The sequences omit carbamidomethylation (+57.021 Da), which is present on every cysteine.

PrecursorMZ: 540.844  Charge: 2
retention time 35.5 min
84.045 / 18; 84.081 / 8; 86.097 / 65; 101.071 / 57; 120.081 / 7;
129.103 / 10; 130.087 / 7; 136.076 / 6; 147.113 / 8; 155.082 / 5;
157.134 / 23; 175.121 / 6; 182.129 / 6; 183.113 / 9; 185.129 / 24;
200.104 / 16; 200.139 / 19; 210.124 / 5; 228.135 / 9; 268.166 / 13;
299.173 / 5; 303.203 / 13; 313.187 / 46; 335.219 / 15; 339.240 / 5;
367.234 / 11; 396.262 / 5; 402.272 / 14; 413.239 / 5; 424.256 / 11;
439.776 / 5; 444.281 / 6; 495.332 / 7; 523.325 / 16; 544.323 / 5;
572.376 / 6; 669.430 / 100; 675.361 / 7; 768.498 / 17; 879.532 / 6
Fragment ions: 147.11 -> y1; 303.20 -> y3; 402.27 -> y4; 572.38 -> y6; 669.43 -> y7; 335.22 -> y7^2; 768.50 -> y8; 185.13 -> b2; 313.19 -> b3; 129.10 -> y1-18; 130.09 -> y1-17; 879.53 -> y9-17; 157.13 -> a2; 155.08 -> int PG; 200.10 -> int AQ; 200.14 -> int QV-28; 228.14 -> int QV; 268.17 -> int PGI; 299.17 -> int AQV; 367.23 -> int VPGI; 424.26 -> int PGIVG; 523.33 -> int PGIVGV; 84.05 -> immonium Q-17; 84.08 -> immonium K-17; 86.10 -> immonium L/I; 101.07 -> immonium Q
Best match: LAQVPGIVGVK (secure, 99%)
PTMs: none
Elemental formula: C50H89N13O13
Monoisotopic mass: 1079.6703 Da
Share of listed intensity explained: 87%
Residues whose order the peaks leave open: L1-A2, G6-I7, G9-V10

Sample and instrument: Material from Burkholderia sp. H5.7(2011) was analysed. Sample conditions: strain: SRS-46; genome: SAMN08567954; material: cells; treatment: untreated (no uranium); dose: 0 µM uranium; time: 1 day; medium: 4 M medium with 0.04% yeast extract. Peptides were generated by digestion with trypsin. Mass spectrometer: Q Exactive.